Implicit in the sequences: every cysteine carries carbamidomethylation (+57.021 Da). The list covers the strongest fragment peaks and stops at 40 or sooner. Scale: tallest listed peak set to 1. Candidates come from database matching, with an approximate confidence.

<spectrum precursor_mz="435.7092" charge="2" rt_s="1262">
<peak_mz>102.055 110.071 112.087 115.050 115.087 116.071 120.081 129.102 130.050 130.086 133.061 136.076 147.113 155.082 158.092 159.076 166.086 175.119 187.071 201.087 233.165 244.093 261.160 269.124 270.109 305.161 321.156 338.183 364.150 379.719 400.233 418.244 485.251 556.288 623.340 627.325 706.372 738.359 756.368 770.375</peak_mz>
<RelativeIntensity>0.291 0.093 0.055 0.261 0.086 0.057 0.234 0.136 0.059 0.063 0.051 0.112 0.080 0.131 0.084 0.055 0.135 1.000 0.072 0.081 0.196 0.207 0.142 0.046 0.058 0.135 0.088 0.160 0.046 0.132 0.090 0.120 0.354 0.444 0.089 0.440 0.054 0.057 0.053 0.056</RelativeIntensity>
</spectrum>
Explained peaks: 175.12 y1 +R | 338.18 y2 +Y | 485.25 y3 +F | 556.29 y4 +A | 627.33 y5 +A | 756.37 y6 +E | 115.05 b2 +GG | 244.09 b3 +E | 158.09 y1-17 | 321.16 y2-17 | 738.36 y6-18 | 159.08 internal GE-28 | 187.07 internal GE | 201.09 internal EA | 102.06 imm. E | 112.09 imm. R-17 | 120.08 imm. F | 136.08 imm. Y
Plausible peptides: {"GGEAAFYR": "99%"}
Chemical formula: C39H55N11O12; Calculated mass: 869.4032 Da; Matched intensity: 66%; Cleavages seen: 6 of 7; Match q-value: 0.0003; Organism: Mycobacterium tuberculosis; Measured neutral mass: 869.404 Da; Residues whose order the peaks leave open: none

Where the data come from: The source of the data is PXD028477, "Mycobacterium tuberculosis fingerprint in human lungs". Species listed for the study: Homo sapiens and Mycobacterium tuberculosis H37Rv. For digestion, trypsin was used. The measurements were made on Q Exactive HF-X.